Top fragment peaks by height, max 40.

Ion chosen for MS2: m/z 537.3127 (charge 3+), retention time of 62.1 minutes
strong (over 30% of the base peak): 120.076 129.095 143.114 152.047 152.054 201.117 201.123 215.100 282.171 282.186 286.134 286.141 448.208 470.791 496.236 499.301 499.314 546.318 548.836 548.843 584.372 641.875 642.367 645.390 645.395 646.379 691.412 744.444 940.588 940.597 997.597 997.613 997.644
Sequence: EVVDAVGPVVVEAAKK [0.90]
Theoretical neutral mass: 1608.9087 Da
Intensity explained: 43%
Backbone bonds with an ion: 7 of 15
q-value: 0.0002
Observed mass: 1608.916 Da
Order not shown by the fragments: E1-V2, D4-A5, P8-V10, E12-K16
Ion assignments: a(2) (201.12); int. VDA (286.14); y(9)++ (470.79); b(5)-H2O (496.24); y(10)++ (499.30); y(5) (546.32); y(11)++ (548.84); y(13)++ (641.88); y(6) (645.40); y(14)++ (691.41); y(9) (940.59); y(10) (997.60)

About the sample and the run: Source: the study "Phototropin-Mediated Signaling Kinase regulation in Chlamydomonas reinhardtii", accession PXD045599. The sample comes from Chlamydomonas reinhardtii. Enzymatic digestion was performed using trypsin. Acquired on TripleTOF 5600.